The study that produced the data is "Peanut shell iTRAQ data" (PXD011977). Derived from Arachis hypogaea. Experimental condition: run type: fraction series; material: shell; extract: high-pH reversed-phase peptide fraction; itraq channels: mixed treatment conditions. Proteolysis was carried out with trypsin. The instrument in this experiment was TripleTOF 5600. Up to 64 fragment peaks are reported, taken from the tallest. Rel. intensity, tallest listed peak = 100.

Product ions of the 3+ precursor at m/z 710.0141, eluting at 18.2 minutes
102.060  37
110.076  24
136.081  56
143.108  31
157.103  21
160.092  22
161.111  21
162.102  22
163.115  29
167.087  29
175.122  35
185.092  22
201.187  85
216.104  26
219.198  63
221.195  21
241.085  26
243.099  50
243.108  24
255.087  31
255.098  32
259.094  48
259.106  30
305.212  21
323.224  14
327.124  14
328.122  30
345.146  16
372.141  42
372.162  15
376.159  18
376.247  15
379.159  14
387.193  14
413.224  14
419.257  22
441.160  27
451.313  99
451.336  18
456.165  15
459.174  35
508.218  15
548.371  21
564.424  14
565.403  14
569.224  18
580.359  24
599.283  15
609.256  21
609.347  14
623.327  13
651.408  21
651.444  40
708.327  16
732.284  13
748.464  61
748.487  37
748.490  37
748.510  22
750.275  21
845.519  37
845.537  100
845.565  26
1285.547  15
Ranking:
1) [Acetyl]-AEESQYETTTTPPSLK[iTRAQ8plex] [very likely]
Modified residues: acetylation on the N-terminus and an iTRAQ 8-plex tag on K16; Formula: C85[13C]7H146N21[15N]O35; Error: -15.1 ppm; Explained intensity: 26%; Cleavages seen: 7 of 15; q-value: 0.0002; Measured neutral mass: 2127.020 Da
Labelled peaks:
845.537: y5
451.313: y1
243.099: b2
372.141: b3
651.444: y3
748.487: y4
459.174: b4
441.160: b4-H2O
305.212: whole tag
569.224: b5-H2O
732.284: b6-H2O